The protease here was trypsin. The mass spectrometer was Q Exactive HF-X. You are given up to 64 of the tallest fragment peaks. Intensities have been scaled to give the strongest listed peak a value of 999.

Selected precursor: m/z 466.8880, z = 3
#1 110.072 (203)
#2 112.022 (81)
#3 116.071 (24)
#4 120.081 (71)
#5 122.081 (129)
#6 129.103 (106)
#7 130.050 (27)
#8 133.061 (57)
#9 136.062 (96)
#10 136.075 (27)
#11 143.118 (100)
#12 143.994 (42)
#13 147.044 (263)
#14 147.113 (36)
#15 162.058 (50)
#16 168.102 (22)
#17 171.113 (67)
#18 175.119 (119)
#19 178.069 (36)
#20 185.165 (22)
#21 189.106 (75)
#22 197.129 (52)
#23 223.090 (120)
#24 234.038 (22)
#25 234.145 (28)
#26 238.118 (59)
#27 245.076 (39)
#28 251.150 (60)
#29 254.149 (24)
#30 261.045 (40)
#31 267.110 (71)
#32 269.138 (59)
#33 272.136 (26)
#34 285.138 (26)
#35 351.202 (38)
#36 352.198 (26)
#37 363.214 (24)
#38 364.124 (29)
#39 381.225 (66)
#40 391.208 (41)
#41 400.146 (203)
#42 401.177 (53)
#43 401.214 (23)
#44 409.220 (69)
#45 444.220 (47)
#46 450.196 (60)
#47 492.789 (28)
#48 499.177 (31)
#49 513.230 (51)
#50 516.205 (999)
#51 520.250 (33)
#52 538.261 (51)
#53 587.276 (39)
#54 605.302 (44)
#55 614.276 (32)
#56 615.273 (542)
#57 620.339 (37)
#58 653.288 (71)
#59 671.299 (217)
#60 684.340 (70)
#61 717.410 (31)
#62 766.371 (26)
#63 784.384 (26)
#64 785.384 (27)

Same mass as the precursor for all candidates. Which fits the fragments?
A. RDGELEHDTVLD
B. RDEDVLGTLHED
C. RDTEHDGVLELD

Option: B; peptide: RDEDVLGTLHED. The number of matched b and y ions is 1 for A, 10 for B and 1 for C.

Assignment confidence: almost certain
Annotation:
- imm(H), 110.072
- LG-CO internal, 143.118
- LG internal, 171.113
- y2-H2O, 245.076
- LH internal, 251.150
- HE internal, 267.110
- b2, 272.136
- TLH internal, 352.198
- y3, 400.146
- b3, 401.177
- GTLH internal, 409.220
- b4-NH3, 499.177
- y4, 513.230
- b4, 516.205
- a5, 587.276
- y5, 614.276
- b5, 615.273
- y6-H2O, 653.288
- y6, 671.299
- y7-H2O, 766.371
- y7, 784.384
- b7, 785.384